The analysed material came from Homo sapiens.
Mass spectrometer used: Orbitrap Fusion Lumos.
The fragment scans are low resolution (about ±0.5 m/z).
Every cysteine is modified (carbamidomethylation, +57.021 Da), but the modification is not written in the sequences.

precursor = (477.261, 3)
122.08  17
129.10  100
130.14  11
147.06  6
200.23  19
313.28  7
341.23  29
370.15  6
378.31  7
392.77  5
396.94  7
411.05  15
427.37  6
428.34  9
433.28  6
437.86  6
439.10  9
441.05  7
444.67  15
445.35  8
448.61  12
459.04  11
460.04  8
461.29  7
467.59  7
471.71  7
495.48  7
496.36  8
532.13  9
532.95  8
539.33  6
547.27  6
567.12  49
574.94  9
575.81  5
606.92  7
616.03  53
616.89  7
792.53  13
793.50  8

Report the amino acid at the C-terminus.
Lysine (K).

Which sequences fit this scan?
AKPAKAANRT(+79.97)PPK
P(correct): 99%

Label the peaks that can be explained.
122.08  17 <?>
129.10  100 <y1-H2O>
130.14  11 <?>
147.06  6 <y1>
200.23  19 <b2>
313.28  7 <?>
341.23  29 <y3>
370.15  6 <?>
378.31  7 <?>
392.77  5 <?>
396.94  7 <y6 2+>
411.05  15 <y11 3+>
427.37  6 <?>
428.34  9 <?>
433.28  6 <?>
437.86  6 <?>
439.10  9 <?>
441.05  7 <?>
444.67  15 <precursor-H3PO4 3+>
445.35  8 <?>
448.61  12 <?>
459.04  11 <y8-H2O 2+>
460.04  8 <?>
461.29  7 <?>
467.59  7 <?>
471.71  7 <?>
495.48  7 <?>
496.36  8 <b5>
532.13  9 <y9 2+>
532.95  8 <?>
539.33  6 <?>
547.27  6 <?>
567.12  49 <y10 2+ or y11-H3PO4 2+>
574.94  9 <?>
575.81  5 <?>
606.92  7 <y11-H2O 2+>
616.03  53 <y11 2+>
616.89  7 <?>
792.53  13 <y6>
793.50  8 <y6 isotope>

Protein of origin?
Tubulin polymerization-promoting protein (TPPP, O94811), residues 5 to 17.